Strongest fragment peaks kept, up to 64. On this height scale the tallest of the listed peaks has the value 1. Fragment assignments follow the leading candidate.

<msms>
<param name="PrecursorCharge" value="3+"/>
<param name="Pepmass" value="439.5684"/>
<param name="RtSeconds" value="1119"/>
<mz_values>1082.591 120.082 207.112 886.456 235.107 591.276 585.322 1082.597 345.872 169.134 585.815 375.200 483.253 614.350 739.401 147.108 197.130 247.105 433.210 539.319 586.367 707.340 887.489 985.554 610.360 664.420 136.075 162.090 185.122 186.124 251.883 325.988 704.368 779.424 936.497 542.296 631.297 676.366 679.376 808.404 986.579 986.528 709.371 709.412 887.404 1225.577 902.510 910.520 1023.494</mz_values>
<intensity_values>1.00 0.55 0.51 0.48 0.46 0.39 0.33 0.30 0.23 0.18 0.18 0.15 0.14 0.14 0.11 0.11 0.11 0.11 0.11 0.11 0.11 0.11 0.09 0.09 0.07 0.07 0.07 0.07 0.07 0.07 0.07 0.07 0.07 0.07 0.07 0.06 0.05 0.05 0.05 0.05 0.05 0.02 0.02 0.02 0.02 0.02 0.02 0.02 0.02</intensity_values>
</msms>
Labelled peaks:
| m/z | ion |
|---|---|
| 539.319 | y4 |
| 610.360 | y5 +A |
| 739.401 | y6 +E |
| 886.456 | y7 +F |
| 985.554 | y8 +V |
| 1082.591 | y9 +P |
| 585.322 | y10++ +S |
| 235.107 | b2 +FS |
| 707.340 | b6 |
| 207.112 | a2 |
| 169.134 | internal PV-CO |
| 197.130 | internal PV |
| 120.082 | Imm-F |
| 136.075 | Imm-Y |
Peptide: FSPVFEAYTKK
Conf.: very high
Mods: none
Molecular formula: C64H93N13O17
Intensity explained: 57%
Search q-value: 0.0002
Neutral mass: 1315.683 Da
Order not fixed by the main ion series: Y8-K11

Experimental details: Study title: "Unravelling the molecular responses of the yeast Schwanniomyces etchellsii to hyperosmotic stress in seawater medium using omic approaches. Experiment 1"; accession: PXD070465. Sample details: organism: Schwanniomyces etchellsii; strain: CECT 11406; material: yeast cells. Proteins were proteolysed with trypsin. MS/MS acquired on TripleTOF 6600+.